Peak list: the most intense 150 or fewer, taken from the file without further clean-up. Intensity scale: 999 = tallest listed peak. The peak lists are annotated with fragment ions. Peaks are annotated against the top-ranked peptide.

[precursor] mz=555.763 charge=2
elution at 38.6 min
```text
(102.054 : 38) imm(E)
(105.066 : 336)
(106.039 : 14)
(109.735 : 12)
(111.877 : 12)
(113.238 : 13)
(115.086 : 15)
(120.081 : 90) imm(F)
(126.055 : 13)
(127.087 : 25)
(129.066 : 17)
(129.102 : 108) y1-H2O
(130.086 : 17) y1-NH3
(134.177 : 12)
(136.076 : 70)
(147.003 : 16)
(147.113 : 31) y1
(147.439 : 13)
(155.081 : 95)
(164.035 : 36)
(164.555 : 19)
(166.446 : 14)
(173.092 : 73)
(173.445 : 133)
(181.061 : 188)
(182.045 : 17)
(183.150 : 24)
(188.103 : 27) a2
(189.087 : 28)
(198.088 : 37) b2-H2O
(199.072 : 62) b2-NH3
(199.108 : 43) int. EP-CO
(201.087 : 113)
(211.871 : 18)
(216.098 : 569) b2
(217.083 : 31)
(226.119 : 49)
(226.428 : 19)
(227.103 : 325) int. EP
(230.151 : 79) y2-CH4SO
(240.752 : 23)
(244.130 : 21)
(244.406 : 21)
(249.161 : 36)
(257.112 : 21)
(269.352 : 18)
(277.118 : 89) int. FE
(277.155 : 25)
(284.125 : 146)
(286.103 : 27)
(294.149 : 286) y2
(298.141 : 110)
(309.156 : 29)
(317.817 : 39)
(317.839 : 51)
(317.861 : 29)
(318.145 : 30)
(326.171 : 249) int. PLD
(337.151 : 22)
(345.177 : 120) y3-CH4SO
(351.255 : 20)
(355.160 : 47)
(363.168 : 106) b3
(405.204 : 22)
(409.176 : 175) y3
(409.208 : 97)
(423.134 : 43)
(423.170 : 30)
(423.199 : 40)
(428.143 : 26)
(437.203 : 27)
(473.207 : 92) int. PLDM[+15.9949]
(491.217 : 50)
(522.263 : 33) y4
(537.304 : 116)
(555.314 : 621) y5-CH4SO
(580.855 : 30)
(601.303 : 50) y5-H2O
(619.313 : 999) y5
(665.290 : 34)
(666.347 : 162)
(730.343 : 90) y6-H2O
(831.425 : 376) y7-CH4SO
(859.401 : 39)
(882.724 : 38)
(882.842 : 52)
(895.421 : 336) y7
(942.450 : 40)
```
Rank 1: SQFEPLDM[+15.9949]K
P(correct): 99%
Competing matches: none
Mods: oxidation on M8
Elemental formula: C48H75N11O17S
Calculated monoisotopic mass: 1109.5063 Da
Explained intensity: 63%
Bonds covered: 7 of 8
Protein's organism: Homo sapiens
Measured neutral mass: 1109.511 Da

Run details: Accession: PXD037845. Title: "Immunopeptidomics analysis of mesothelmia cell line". Sample organism: Homo sapiens. The peptides were not produced by a protease digestion step. Spectra from Orbitrap Fusion.